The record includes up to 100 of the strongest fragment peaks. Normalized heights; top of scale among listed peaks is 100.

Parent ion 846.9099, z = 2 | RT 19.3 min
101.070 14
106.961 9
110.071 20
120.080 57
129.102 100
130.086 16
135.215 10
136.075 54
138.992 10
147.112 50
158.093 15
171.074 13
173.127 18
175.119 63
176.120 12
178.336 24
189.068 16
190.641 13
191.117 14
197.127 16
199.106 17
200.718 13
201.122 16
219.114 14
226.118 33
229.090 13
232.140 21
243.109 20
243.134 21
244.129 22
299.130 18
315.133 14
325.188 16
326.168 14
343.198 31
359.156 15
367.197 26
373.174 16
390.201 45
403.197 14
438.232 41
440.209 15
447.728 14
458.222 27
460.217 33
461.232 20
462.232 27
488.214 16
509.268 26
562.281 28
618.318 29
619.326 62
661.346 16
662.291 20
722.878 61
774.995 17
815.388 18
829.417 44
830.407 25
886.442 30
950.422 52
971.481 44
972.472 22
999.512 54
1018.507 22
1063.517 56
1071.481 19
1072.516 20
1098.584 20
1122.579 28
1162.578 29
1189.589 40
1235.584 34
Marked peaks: 129.102 = y1-18, 130.086 = y1-17, 136.075 = immonium Y, 147.112 = y1, 226.118 = b2-18, 244.129 = b2, 325.188 = b3-18, 326.168 = b3-17, 343.198 = b3, 367.197 = y3, 438.232 = y4, 440.209 = b4-18, 458.222 = b4, 509.268 = y5, 971.481 = y9, 1072.516 = y10, 1235.584 = y11
Interpretation: KDVDYTGYELAAGYK, very high
Mass error: +0.6 ppm
Explained intensity: 29%
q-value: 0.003
Protein match: Outer membrane protein U (ompU, P0C6Q6)
Protein positions: 258-272
Taxon: Vibrio cholerae
Order taken from the database: K1-D2, G7-L10, G13-Y14

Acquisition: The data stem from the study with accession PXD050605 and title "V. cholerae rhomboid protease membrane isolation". Sampled organism(s): Vibrio cholerae O1 biovar El Tor str. N16961. The sample: strain: N16961; material: membrane fraction; fraction: gel band 10. Enzymatic digestion was performed using trypsin. Which instrument? Orbitrap Fusion Lumos.